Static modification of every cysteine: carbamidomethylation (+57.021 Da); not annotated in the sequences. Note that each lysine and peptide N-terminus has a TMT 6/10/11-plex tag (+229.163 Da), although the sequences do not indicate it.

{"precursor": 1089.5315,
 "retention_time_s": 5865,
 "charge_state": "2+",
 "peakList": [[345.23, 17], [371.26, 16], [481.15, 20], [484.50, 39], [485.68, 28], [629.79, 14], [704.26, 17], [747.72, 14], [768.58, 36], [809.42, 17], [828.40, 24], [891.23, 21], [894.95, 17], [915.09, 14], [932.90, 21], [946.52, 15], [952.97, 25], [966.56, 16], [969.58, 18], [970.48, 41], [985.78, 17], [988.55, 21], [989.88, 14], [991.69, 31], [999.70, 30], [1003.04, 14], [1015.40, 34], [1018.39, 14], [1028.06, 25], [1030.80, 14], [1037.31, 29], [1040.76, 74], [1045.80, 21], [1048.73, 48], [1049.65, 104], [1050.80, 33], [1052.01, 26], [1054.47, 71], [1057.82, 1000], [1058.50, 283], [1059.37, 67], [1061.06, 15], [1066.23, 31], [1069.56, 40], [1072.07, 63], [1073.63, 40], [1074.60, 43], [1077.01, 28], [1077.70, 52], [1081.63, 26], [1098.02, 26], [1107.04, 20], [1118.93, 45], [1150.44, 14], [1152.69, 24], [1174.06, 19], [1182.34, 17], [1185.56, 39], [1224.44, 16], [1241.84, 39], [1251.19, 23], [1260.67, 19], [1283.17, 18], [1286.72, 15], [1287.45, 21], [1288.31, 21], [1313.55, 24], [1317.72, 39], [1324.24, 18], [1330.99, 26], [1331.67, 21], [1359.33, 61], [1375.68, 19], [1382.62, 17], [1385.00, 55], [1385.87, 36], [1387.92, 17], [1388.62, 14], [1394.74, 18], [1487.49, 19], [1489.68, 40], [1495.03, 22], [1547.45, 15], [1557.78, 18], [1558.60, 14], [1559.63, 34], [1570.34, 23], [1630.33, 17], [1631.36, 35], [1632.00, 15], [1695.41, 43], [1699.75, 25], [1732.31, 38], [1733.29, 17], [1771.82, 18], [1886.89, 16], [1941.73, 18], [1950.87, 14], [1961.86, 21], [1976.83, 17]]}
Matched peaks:
484.50 → y4+
828.40 → y7+ +SQE
988.55 → y8+ +C
891.23 → b7+
970.48 → y8-H2O+
1049.65 → a8+
Top candidate: DAGM(ox)AEAWLCSQEPLVR (0.90)
Modifications: oxidation on M4; Precursor error: +1.7 ppm; Matched intensity: 6%; Bonds covered: 4 of 16; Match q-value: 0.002; Observed mass: 2177.048 Da; Stretches of unproven order: D1-A7, W8-L9, S11-E13, P14-R17

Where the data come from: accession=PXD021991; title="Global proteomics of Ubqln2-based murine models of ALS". Organisms in this study: Homo sapiens and Mus musculus. Experimental condition: material: hippocampus; tmt channels: Ubqln2 knockout and wild type littermates mixed; method: TMT10-plex SPS-MS3, Orbitrap Fusion; fraction: 1. The digestion used trypsin. Fragmentation used: CID. Expect fragment mass errors of up to 0.5 m/z.